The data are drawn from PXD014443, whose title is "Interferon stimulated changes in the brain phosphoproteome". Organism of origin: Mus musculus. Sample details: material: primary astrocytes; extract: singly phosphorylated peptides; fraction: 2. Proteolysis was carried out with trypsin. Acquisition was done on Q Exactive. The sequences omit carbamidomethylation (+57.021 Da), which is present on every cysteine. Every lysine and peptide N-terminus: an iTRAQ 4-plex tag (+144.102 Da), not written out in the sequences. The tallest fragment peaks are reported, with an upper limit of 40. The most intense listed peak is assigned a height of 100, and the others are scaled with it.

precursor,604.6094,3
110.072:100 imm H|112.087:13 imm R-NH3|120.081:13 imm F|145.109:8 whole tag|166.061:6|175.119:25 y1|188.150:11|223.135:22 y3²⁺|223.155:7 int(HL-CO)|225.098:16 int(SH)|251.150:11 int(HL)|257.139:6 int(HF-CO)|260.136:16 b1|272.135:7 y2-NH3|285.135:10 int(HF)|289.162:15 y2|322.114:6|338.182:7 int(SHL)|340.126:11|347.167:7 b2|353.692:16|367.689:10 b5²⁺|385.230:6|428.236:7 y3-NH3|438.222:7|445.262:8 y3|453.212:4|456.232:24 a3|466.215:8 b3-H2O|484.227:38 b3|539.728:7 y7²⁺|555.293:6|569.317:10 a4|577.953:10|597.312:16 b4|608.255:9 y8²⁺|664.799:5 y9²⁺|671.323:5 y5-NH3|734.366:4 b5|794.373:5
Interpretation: DSHLHFY[Phospho]QDRNR (99%)
PTMs: phosphorylation on Y7
Chemical formula: C72[13C]3H111N25[15N]O25P
Intensity explained: 83%
Bond coverage: 8 of 11
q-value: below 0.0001
From protein: Actin filament-associated protein 1-like 2 (Afap1l2, Q5DTU0)
Observed mass: 1810.806 Da
Order not fixed by the main ion series: F6-D9